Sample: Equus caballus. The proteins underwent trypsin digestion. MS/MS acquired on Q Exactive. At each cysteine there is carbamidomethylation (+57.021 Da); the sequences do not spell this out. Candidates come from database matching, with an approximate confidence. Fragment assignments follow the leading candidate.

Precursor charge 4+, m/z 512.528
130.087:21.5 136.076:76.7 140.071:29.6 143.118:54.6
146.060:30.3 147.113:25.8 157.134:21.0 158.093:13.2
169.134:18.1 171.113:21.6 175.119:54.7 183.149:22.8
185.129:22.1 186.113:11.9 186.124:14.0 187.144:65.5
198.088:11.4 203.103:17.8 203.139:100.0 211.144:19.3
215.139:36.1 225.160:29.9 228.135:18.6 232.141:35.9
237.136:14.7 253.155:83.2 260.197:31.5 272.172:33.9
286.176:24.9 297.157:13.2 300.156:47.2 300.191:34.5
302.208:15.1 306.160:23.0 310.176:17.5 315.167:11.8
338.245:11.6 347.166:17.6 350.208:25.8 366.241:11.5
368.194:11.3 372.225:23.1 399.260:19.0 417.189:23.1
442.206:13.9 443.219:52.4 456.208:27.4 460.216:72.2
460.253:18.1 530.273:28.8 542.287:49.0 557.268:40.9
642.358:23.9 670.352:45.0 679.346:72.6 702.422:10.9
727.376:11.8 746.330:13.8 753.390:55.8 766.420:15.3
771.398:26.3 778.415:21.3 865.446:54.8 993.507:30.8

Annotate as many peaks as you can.
158.093 y1-NH3, 175.119 y1, 286.176 internal TIA, 297.157 internal VQS-H2O, 306.160 y2, 315.167 internal VQS, 399.260 internal LTIA, 442.206 b4-H2O, 443.219 y3, 460.216 b4, 542.287 y4, 557.268 b5, 642.358 a6, 670.352 b6, 679.346 y5, 753.390 b7-H2O, 771.398 b7, 778.415 y6, 865.446 y7, 993.507 y8

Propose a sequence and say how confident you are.
TSRDPLTIAVQSVHVHMR [0.99]

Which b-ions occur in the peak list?
b4, b5, b6 and b7.

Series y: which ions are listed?
y1, y2, y3, y4, y5, y6, y7 and y8.

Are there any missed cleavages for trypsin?
The sequence shows 1: after R3.

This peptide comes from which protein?
Vitamin K-dependent protein Z (PROZ, F6SR87), residues 240 to 257.